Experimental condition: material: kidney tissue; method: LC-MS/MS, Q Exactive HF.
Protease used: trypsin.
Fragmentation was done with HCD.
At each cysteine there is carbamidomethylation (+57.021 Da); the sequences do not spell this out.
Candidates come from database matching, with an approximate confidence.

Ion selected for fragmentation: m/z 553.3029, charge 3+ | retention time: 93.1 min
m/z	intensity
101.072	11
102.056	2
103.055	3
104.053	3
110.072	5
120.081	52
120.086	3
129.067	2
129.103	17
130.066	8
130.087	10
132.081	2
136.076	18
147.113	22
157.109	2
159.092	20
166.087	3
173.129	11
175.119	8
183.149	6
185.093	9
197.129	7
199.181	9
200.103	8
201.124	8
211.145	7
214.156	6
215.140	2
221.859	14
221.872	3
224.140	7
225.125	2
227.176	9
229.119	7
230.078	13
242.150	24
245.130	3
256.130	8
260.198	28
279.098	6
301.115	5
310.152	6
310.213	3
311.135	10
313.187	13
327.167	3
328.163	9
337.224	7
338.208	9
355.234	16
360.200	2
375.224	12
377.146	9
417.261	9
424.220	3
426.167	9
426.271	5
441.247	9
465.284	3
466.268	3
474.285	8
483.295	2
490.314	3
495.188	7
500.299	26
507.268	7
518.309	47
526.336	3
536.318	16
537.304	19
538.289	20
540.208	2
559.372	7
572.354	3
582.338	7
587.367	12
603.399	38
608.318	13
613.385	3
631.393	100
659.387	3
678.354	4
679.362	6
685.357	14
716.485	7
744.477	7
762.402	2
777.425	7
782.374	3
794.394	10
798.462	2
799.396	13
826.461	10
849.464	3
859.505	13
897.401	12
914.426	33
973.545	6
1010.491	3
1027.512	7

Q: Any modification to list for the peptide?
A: None to report.

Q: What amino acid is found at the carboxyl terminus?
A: K = lysine.

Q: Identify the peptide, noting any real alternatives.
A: RFITLIDNFYDLK (0.99)

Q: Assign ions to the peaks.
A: 120.081 is imm. F, 129.103 is y1-H2O+, 130.087 is y1-NH3+, 136.076 is imm. Y, 147.113 is y1+, 197.129 is IT-H2O internal, 199.181 is LI-CO internal, 201.124 is ID-CO internal, 215.140 is IT internal, 227.176 is LI internal, 229.119 is ID internal, 230.078 is DN internal, 260.198 is y2+, 279.098 is YD internal, 375.224 is y3+, 377.146 is DNF internal, 417.261 is b3+, 426.167 is FYD internal, 490.314 is a4+, 500.299 is b4-H2O+, 518.309 is b4+, 538.289 is y4+, 540.208 is DNFY internal, 603.399 is a5+, 613.385 is b5-H2O+, 631.393 is b5+, 685.357 is y5+, 716.485 is a6+, 744.477 is b6+, 782.374 is y6-NH3+, 799.396 is y6+, 859.505 is b7+, 897.401 is y7-NH3+, 914.426 is y7+, 973.545 is b8+, 1010.491 is y8-NH3+, 1027.512 is y8+

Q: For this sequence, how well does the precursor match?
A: The theoretical m/z is 553.3031, which gives an error of -0.4 ppm.

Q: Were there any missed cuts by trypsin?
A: 1, after R1.

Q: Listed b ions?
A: b3, b4, b5, b6, b7 and b8.